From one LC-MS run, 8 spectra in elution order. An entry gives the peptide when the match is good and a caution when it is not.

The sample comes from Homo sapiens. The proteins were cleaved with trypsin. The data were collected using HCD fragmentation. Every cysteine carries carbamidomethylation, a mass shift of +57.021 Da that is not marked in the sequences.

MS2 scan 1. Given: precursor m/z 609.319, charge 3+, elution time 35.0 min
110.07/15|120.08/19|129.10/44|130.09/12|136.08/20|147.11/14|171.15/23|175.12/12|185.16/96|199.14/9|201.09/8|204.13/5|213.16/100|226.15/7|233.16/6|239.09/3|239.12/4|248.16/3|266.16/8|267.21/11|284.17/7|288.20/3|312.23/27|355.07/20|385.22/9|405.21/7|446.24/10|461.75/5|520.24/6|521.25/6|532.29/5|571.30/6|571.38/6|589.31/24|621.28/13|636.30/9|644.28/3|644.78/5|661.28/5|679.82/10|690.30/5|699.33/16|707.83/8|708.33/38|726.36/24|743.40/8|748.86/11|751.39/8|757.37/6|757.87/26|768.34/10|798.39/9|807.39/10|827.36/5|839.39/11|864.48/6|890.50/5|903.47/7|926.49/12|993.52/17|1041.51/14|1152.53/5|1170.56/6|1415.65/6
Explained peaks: 110.07 imm(H) | 120.08 imm(F) | 129.10 y1-H2O+ | 130.09 y1-NH3+ | 147.11 y1+ | 171.15 int VV-CO | 185.16 a2+ | 199.14 int VV | 213.16 b2+ | 239.12 int TH | 266.16 y2-H2O+ | 284.17 y2+ | 312.23 b3+ | 385.22 y3+ | 521.25 y9++ | 532.29 y4+ | 571.30 y5-H2O+ | 589.31 y5+ | 636.30 y11++ | 679.82 y12++ | 699.33 y13-H2O++ | 708.33 y13++ | 726.36 y6+ | 748.86 y14-H2O++ | 757.87 y14++ | 798.39 y15-H2O++ | 807.39 y15++ | 926.49 y8+ | 1041.51 y9+ | 1152.53 y10-H2O+ | 1170.56 y10+ | 1415.65 y13+
Plausible peptides:
  VLVVGSTQ[+0.9840]DSLHGFTHK 0.99

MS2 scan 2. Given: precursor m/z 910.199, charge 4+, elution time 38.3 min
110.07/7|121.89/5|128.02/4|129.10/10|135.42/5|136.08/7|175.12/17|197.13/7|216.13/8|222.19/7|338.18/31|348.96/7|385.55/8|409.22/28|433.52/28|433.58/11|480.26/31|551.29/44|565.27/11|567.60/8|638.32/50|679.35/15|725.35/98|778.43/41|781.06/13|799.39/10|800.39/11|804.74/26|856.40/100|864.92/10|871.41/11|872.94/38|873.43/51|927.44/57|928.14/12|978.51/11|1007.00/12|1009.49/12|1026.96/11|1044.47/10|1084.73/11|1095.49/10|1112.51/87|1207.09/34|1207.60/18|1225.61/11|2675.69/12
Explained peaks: 110.07 imm(H) | 136.08 imm(Y) | 175.12 y1+ | 216.13 b2+ | 338.18 y2+ | 409.22 y3+ | 480.26 y4+ | 551.29 y5+ | 565.27 b5-NH3+ | 638.32 y6+ | 725.35 y7+ | 781.06 b22+++ | 800.39 b15-NH3++ | 804.74 b23+++ | 856.40 y8+ | 871.41 b8+ | 872.94 b16++ | 873.43 b16++ isotope | 927.44 y9+ | 1095.49 y11-NH3+ | 1112.51 y11+ | 1207.60 y12-H2O+ | 1225.61 y12+
Plausible peptides:
  SKHQTTSTSKPASFQQPLGSNQALGQAMSSAAAYR selected as M+1 0.35
  SKHQ[+0.9840]TTSTSKPASFQQPLGSNQALGQAMSSAAAYR 0.20
  SKHQTTSTSKPASFQQ[+0.9840]PLGSNQALGQAMSSAAAYR 0.10
  SKHQTTSTSKPASFQ[+0.9840]QPLGSNQALGQAMSSAAAYR 0.10

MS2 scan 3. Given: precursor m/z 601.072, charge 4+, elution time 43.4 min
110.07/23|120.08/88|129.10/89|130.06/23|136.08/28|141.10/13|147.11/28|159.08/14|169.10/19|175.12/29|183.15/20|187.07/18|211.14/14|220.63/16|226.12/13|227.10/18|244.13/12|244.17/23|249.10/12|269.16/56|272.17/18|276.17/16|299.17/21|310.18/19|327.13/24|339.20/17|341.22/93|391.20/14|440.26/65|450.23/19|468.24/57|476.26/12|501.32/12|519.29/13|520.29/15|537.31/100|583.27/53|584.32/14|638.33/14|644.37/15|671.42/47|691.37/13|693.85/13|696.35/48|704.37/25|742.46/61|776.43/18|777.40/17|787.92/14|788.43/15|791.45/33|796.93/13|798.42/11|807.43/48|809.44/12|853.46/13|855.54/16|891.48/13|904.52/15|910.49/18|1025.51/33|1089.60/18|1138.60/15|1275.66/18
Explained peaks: 110.07 imm(H) | 120.08 imm(F) | 129.10 y1-H2O+ | 136.08 imm(Y) | 147.11 y1+ | 276.17 b2+ | 310.18 y2+ | 339.20 int PLQ | 391.20 b3+ | 450.23 y4-H2O+ | 468.24 y4+ | 476.26 int PLQH | 519.29 b4+ | 583.27 y5+ | 638.33 y11++ | 693.85 y12-NH3++ | 696.35 y6+ | 704.37 int PLQHLD | 787.92 b14-H2O++ | 788.43 b7+ | 796.93 b14++ | 798.42 y14-H2O++ | 807.43 y14++ | 809.44 y7+ | 853.46 b15++ | 891.48 y16++ | 910.49 y8+ | 1025.51 y9+ | 1138.60 y10+ | 1275.66 y11+
Plausible peptides:
  FKDKTPAPLQHLDTLLDGTYK 0.99

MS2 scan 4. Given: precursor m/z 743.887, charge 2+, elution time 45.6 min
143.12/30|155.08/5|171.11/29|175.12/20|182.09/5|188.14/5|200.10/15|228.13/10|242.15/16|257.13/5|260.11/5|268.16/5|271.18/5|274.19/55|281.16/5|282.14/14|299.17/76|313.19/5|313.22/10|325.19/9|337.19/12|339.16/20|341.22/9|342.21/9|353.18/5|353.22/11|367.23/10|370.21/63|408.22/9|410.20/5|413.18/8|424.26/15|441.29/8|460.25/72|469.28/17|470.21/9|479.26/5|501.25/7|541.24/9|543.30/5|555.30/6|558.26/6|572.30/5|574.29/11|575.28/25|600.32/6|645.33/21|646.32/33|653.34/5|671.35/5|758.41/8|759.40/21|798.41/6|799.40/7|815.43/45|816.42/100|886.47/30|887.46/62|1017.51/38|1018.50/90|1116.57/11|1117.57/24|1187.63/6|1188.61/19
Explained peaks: 143.12 a2+ | 171.11 b2+ | 175.12 y1+ | 200.10 int QA | 242.15 int LQ | 260.11 int MAG | 271.18 a3+ | 274.19 y2+ | 281.16 b3-H2O+ | 282.14 b3-NH3+ | 299.17 b3+ | 313.19 int LQA | 342.21 a4+ | 353.18 b4-NH3+ | 370.21 b4+ | 460.25 y4+ | 469.28 b5+ | 558.26 y5-NH3+ | 575.28 y5+ | 600.32 b6+ | 646.32 y6+ | 653.34 b7-H2O+ | 671.35 b7+ | 759.40 y7+ | 798.41 y8-H2O+ | 799.40 y8-NH3+ | 816.42 y8+ | 887.46 y9+ | 1018.50 y10+ | 1117.57 y11+ | 1188.61 y12+
Plausible peptides:
  GLQAVMAGLAN[+0.9840]GEVR 0.99

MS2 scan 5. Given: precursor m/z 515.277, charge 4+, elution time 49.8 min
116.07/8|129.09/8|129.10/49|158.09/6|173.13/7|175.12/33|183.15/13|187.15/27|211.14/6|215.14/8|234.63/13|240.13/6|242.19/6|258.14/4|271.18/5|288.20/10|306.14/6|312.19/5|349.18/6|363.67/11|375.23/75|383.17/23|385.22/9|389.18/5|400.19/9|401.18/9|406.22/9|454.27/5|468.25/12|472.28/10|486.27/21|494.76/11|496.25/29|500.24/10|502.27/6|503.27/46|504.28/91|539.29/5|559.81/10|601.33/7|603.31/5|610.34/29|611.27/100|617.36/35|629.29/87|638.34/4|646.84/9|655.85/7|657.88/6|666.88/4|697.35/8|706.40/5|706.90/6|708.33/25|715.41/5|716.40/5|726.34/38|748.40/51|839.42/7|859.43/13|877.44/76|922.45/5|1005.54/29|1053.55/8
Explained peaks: 211.14 int PL | 215.14 int LT | 240.13 int KE-H2O | 242.19 int LK | 258.14 int KE | 271.18 y2-NH3+ | 288.20 y2+ | 306.14 b5-H2O++ | 363.67 b6++ | 375.23 y3+ | 383.17 b3-H2O+ | 385.22 int DRI | 389.18 int KEM | 401.18 b3+ | 472.28 int TLKE | 486.27 y4-H2O+ | 494.76 y8-NH3++ | 496.25 b4-H2O+ | 500.24 int DRID | 502.27 int LKEM | 503.27 y8++ | 504.28 y4+ | 559.81 y9++ | 601.33 y10-H2O++ | 610.34 y10++ | 611.27 b5-H2O+ | 617.36 y5+ | 629.29 b5+ | 646.84 b11-H2O++ | 655.85 b11++ | 657.88 y11-H2O++ | 666.88 y11++ | 706.40 y12-H2O++ | 706.90 y12-H2O++ isotope | 708.33 b6-H2O+ | 715.41 y12++ | 726.34 b6+ | 748.40 y6+ | 839.42 b7+ | 859.43 y7-H2O+ | 877.44 y7+ | 922.45 b8-H2O+ | 1005.54 y8+ | 1053.55 b9+
Plausible peptides:
  EDRIDPLTLKEMLESIR 0.99

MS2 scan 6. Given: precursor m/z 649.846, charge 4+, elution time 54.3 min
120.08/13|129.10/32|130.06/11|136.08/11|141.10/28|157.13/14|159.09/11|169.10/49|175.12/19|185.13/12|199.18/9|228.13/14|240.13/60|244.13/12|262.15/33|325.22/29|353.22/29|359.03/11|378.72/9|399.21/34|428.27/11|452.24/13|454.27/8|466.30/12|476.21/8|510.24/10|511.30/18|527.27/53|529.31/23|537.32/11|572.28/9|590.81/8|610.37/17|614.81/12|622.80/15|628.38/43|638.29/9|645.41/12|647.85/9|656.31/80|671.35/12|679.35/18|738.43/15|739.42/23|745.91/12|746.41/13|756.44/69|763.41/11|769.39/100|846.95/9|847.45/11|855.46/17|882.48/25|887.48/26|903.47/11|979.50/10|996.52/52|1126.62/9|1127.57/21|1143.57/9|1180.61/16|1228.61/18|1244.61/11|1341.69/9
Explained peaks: 141.10 int PA-CO | 157.13 int AI-CO | 159.09 imm(W) | 169.10 int PA | 175.12 y1+ | 185.13 int AI | 228.13 int VQ | 240.13 int PAA | 262.15 y2+ | 353.22 int PAAI | 378.72 b6++ | 399.21 y3+ | 428.27 b3+ | 452.24 b7++ | 466.30 int PAAIL | 476.21 int TVQM[+15.9949] | 510.24 y4-NH3+ | 511.30 b4-H2O+ | 527.27 y4+ | 529.31 b4+ | 610.37 b5-H2O+ | 614.81 y10++ | 628.38 b5+ | 656.31 y5+ | 671.35 y11++ | 738.43 b6-H2O+ | 739.42 b6-NH3+ | 756.44 b6+ | 763.41 y13++ | 769.39 y6+ | 847.45 y15++ | 882.48 y7+ | 903.47 b7+ | 979.50 y8-NH3+ | 996.52 y8+ | 1127.57 y9+ | 1228.61 y10+ | 1341.69 y11+
Plausible peptides:
  KLWTVQM[+15.9949]PAAILTMNLLEQHSR 0.90
  KLWTVQMPAAILTM[+15.9949]NLLEQHSR 0.10

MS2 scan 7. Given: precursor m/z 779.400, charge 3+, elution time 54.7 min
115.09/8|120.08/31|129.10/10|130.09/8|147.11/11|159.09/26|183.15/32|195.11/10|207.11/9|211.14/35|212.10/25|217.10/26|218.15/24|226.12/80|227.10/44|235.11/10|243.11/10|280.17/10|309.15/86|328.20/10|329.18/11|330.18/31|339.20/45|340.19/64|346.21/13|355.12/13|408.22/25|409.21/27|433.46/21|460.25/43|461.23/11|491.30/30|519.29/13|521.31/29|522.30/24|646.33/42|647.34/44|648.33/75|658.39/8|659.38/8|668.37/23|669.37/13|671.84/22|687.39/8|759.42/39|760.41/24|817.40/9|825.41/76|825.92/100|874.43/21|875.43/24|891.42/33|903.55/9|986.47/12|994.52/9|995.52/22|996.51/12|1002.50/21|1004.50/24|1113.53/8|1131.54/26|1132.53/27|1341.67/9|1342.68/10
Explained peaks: 120.08 imm(F) | 129.10 y1-H2O+ | 130.09 y1-NH3+ | 147.11 y1+ | 159.09 imm(W) | 207.11 a2+ | 217.10 b2-H2O+ | 218.15 y2+ | 235.11 b2+ | 328.20 y3-H2O+ | 329.18 y3-NH3+ | 330.18 b3-H2O+ | 339.20 int LPQ | 340.19 int PLE | 346.21 y3+ | 460.25 y4+ | 646.33 y5+ | 648.33 int PQLPPN[+0.9840] | 668.37 b6-H2O+ | 669.37 b6-NH3+ | 759.42 y6+ | 817.40 y14-NH3++ | 825.92 y14++ | 874.43 y7+ | 995.52 b9+ | 1002.50 y8+ | 1113.53 y9-H2O+ | 1131.54 y9+ | 1341.67 y11+ | 1342.68 y11+ isotope
Plausible peptides:
  FSLPQLPPN[+0.9840]PLEQDLWNQAK 0.80
  FSLPQ[+0.9840]LPPNPLEQDLWNQAK 0.15

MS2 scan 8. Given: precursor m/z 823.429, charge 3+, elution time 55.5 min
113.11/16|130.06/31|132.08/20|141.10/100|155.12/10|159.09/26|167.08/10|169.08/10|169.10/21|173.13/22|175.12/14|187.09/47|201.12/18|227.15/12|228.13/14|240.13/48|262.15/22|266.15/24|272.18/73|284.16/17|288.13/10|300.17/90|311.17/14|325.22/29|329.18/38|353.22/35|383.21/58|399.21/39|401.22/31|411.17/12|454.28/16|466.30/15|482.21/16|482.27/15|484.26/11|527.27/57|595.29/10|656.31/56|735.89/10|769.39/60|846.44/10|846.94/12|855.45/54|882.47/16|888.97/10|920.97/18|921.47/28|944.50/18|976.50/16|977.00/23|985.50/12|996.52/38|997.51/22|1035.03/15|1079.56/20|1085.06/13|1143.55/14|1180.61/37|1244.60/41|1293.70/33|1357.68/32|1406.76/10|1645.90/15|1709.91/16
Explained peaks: 141.10 int PA-CO | 159.09 imm(W) | 169.10 int PA | 173.13 int TV-CO | 175.12 y1+ | 201.12 int TV | 228.13 int VQ | 240.13 int PAA | 262.15 y2+ | 272.18 a2+ | 288.13 int WT | 300.17 b2+ | 311.17 int TVQ-H2O | 329.18 int TVQ | 353.22 int PAAI | 383.21 b3-H2O+ | 399.21 y3+ | 401.22 b3+ | 466.30 int PAAIL | 482.27 b4-H2O+ | 527.27 y4+ | 656.31 y5+ | 735.89 y12++ | 769.39 y6+ | 846.44 y15-H2O++ | 846.94 y15-NH3++ | 855.45 y15++ | 882.47 y7+ | 888.97 y16-CH4SO++ | 920.97 y16++ | 921.47 y16++ isotope | 996.52 y8+ | 1085.06 y19++ | 1143.55 y9+ | 1180.61 y10-CH4SO+ | 1244.60 y10+ | 1357.68 y11+ | 1406.76 y12-CH4SO+ | 1645.90 y15-CH4SO+ | 1709.91 y15+
Plausible peptides:
  LWTVQMPAAILTM[+15.9949]NLLEQHSR 0.99